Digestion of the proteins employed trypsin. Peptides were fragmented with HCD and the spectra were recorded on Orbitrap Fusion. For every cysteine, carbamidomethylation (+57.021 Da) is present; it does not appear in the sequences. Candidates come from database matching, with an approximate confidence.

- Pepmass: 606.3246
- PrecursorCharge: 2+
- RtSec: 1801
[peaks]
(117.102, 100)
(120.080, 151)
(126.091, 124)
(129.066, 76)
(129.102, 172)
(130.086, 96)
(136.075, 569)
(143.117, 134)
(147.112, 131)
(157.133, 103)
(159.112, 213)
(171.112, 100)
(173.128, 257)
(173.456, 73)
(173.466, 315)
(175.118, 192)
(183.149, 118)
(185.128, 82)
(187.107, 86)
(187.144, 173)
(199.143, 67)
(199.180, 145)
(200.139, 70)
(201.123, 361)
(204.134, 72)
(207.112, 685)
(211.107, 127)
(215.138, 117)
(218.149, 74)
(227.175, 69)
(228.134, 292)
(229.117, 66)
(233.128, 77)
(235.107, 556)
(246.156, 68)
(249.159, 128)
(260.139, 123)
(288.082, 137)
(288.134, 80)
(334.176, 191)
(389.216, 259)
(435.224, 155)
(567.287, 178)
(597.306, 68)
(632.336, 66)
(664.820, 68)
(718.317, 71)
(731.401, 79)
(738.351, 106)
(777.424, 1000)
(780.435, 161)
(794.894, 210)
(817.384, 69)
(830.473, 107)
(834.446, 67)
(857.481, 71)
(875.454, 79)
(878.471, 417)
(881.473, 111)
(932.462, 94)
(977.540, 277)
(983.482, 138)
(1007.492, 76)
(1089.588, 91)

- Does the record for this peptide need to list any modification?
  The answer is no.

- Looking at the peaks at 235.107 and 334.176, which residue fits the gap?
  The spacing of 99.069 matches valine (V), whose residue mass is 99.068.

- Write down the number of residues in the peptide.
  11 residues.

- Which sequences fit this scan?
    AYVTPIYASAR [0.99]

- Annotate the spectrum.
  imm. Y 136.08
internal VT-CO 173.13
y_1 175.12
internal VT 201.12
a_2 207.11
b_2 235.11
y_2 246.16
b_3 334.18
y_7 2+ 389.22
b_4 435.22
y_5 567.29
y_7 777.42
y_8 878.47
y_9 977.54

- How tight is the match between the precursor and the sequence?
  Taking 606.3246 as the calculated m/z, the error equals 0.0 ppm.

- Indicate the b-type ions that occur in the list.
  b2, b3 and b4.